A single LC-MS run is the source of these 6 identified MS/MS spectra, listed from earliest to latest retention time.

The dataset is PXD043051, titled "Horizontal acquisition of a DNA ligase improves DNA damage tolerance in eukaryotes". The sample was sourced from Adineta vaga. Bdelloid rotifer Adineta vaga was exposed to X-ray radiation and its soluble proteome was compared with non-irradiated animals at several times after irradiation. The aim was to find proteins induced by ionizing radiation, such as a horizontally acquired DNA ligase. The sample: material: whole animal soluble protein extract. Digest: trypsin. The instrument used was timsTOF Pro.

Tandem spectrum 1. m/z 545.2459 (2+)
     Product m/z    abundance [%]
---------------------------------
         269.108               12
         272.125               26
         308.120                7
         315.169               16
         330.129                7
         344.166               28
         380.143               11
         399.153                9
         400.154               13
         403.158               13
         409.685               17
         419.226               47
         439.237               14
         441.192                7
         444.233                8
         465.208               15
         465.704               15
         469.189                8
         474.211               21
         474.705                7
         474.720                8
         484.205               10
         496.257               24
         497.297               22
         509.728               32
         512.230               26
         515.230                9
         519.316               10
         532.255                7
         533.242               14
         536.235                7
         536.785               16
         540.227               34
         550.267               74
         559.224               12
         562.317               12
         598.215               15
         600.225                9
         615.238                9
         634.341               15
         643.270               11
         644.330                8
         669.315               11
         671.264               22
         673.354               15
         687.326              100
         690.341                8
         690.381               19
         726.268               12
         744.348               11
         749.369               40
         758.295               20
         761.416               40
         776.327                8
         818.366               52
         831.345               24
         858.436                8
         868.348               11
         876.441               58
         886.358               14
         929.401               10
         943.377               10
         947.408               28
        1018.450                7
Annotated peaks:
  269.108 int(MH)
  272.125 b3
  315.169 y3-17
  344.166 y6^2
  409.685 y7^2
  419.226 y4
  465.208 y8-18^2
  469.189 int(AEMH)
  474.211 y8^2
  509.728 y9^2
  512.230 a5
  532.255 y5-18
  533.242 y5-17
  536.235 p-18^2
  540.227 b5
  550.267 y5
  643.270 a6
  669.315 y6-18
  671.264 b6
  687.326 y6
  758.295 b7
  818.366 y7
  868.348 b8-18
  886.358 b8
  929.401 y8-18
  943.377 b9
  947.408 y8
  1018.450 y9
Ranking:
1. AAEMHMSQGK - 99%
Modified residues: none

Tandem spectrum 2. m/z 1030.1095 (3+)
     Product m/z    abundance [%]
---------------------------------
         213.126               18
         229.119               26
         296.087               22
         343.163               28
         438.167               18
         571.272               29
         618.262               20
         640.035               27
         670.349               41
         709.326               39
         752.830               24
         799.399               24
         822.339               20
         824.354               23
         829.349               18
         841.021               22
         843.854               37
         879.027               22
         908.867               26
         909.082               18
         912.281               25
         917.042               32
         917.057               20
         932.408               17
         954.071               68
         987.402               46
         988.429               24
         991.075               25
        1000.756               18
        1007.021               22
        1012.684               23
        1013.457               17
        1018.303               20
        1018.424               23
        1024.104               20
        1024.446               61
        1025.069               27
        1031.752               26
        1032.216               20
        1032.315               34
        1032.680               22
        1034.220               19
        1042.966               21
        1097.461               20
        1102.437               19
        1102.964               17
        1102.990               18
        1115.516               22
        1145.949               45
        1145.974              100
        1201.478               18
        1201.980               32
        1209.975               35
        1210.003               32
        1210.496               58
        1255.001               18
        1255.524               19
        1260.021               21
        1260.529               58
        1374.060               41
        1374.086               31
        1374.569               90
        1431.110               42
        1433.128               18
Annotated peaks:
  229.119 b2
  343.163 int(DVQ)
  571.272 b6
  670.349 b7
  709.326 y5
  824.354 y6
  954.071 y26^3
  1024.104 p-18^3
  1024.446 p-17^3
  1102.437 y19^2
  1145.974 y20^2
  1201.478 y21-17^2
  1201.980 y21-17^2 M+1
  1210.003 y21^2
  1210.496 y21^2 M+1
  1255.001 b24^2
  1374.060 y25^2
  1374.569 y25^2 M+1
Ranking:
1. VEIGGDVQSTDGTEPSHMHTADDENYQR - 90%
Modified residues: none

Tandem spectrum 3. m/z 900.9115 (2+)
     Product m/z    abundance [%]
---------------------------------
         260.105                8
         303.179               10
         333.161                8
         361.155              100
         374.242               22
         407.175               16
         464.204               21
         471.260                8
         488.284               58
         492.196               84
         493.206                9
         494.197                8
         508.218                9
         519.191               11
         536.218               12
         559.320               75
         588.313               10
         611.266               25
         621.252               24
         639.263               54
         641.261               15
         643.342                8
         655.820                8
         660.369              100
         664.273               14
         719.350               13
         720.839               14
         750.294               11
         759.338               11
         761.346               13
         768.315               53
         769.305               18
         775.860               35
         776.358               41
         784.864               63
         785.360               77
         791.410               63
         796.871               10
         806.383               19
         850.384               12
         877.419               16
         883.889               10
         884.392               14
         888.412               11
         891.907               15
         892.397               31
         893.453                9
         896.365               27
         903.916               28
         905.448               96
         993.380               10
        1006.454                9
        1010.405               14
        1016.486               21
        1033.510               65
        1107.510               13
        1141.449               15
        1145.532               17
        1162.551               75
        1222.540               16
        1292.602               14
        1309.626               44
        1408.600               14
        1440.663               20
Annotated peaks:
  260.105 int(MQ)
  333.161 a3
  361.155 b3
  374.242 y3
  407.175 int(QMF)
  464.204 a4
  471.260 y4-17
  488.284 y4
  492.196 b4
  536.218 int(QMFE)
  559.320 y5
  611.266 a5
  621.252 b5-18
  639.263 b5
  643.342 y6-17
  660.369 y6
  720.839 y12^2
  750.294 b6-18
  768.315 b6
  775.860 y13-18^2
  776.358 y13-17^2
  784.864 y13^2
  785.360 y13^2 M+1
  791.410 y7
  850.384 y14^2
  891.907 p-18^2
  892.397 p-17^2
  896.365 b7
  905.448 y8
  993.380 b8-17
  1010.405 b8
  1016.486 y9-17
  1033.510 y9
  1141.449 b9
  1145.532 y10-17
  1162.551 y10
  1292.602 y11-17
  1309.626 y11
  1440.663 y12
Ranking:
1. TMQMFEQNMTANNIK - 99%
Modified residues: none

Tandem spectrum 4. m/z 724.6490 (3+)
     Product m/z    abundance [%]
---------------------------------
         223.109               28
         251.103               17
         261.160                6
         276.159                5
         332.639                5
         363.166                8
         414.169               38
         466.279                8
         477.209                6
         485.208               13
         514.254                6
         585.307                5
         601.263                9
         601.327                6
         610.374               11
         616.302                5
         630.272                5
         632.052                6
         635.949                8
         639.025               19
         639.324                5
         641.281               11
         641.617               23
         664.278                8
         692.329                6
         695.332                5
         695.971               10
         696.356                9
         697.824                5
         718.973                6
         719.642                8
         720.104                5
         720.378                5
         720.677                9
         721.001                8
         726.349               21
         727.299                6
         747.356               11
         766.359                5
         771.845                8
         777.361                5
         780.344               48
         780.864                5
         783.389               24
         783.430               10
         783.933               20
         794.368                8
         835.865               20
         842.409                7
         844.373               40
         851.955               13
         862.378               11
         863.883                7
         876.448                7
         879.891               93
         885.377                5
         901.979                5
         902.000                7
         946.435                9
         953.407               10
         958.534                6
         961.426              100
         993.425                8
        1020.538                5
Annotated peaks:
  223.109 a2
  251.103 b2
  276.159 y2
  363.166 int(YAQ)
  414.169 b3
  477.209 int(YAQN)
  485.208 b4
  601.263 y10^2
  718.973 p-17^3
  727.299 b6
  747.356 y6
  771.845 y13-17^2
  780.344 y13^2
  835.865 y14-17^2
  844.373 y14^2
  862.378 y7
  879.891 y15^2
  953.407 b8-18
  961.426 y16^2
  993.425 y8
Ranking:
1. SYYAQNPFAHMDNDEIEK - 99%
Modified residues: none

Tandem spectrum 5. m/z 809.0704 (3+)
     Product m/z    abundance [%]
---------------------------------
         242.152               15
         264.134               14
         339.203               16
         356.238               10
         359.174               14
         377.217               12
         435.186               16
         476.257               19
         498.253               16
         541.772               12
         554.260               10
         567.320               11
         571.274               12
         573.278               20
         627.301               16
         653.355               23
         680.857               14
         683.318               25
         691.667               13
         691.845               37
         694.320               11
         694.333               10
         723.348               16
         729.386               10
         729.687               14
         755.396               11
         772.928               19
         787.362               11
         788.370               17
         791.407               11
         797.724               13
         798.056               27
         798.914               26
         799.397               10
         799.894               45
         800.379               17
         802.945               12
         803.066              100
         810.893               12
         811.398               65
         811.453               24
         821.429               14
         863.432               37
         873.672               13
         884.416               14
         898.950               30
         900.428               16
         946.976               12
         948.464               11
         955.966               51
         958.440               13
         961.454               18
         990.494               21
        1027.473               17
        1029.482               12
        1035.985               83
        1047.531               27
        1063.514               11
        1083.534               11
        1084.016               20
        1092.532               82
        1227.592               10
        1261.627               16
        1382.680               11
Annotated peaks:
  242.152 b2
  498.253 y3
  571.274 y8^2
  627.301 y4
  683.318 b6-17
  755.396 y5
  798.914 y13^2
  803.066 p-18^3
  863.432 y14^2
  898.950 y15^2
  900.428 b8
  946.976 y16-18^2
  955.966 y16^2
  1027.473 y17-17^2
  1035.985 y17^2
  1083.534 y18-18^2
  1084.016 y18-17^2
  1092.532 y18^2
Ranking:
1. QILC(+57.02)NAEAIGTLEQEKEHWR - 99%
Modified residues: carbamidomethylation on C4

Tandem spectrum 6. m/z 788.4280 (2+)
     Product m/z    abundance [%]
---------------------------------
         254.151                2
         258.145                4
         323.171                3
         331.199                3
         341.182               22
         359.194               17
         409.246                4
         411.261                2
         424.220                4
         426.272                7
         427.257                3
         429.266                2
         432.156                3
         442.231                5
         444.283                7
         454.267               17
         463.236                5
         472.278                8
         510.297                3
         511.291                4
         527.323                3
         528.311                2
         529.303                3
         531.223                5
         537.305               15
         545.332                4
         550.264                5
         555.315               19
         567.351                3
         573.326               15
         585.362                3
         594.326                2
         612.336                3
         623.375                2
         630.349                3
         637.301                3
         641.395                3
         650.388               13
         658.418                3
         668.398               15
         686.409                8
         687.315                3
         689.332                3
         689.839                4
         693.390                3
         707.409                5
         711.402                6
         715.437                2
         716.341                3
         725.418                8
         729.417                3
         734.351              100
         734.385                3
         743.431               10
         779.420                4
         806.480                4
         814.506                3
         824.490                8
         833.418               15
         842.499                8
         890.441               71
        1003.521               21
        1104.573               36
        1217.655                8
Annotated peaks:
  341.182 y3-18
  359.194 y3
  454.267 y4-18
  472.278 y4
  555.315 y5-18
  573.326 y5
  668.398 y6-18
  686.409 y6
  779.420 p-18^2
  890.441 b7
  1003.521 b8
  1104.573 b9
  1217.655 b10
Ranking:
1. GYLRVDWITIPDK - 90%
Modified residues: none